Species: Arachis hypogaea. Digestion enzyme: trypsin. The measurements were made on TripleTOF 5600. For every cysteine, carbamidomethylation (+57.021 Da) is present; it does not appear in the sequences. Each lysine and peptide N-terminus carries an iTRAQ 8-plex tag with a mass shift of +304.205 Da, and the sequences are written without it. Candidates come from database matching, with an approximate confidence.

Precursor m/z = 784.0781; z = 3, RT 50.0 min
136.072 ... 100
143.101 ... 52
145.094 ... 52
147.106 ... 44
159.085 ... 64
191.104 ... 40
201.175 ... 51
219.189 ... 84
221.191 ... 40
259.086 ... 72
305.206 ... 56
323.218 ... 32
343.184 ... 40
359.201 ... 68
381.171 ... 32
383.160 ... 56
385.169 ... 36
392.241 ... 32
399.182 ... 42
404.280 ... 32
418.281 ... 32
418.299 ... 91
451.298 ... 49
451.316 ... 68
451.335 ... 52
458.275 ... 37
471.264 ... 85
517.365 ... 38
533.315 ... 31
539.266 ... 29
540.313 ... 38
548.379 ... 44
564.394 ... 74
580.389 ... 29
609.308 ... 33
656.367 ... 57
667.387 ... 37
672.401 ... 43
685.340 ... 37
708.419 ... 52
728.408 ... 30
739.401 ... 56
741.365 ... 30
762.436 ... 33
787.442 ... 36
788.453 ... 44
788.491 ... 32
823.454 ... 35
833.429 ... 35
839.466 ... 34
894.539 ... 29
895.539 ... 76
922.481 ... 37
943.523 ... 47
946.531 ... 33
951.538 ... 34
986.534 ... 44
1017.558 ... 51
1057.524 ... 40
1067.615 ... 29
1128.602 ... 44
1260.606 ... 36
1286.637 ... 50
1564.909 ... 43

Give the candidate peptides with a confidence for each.
LVGVDYLSAAAYDHLVPSR 99%

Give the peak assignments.
b1 at 418.299, y3 at 359.201, y6 at 708.419, y12 at 1286.637, y10 at 1128.602, y9 at 1057.524, b2 at 517.365, y4 at 458.275, y7 at 823.454, b6 at 951.538, b5 at 788.491

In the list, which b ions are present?
b1, b2, b5 and b6.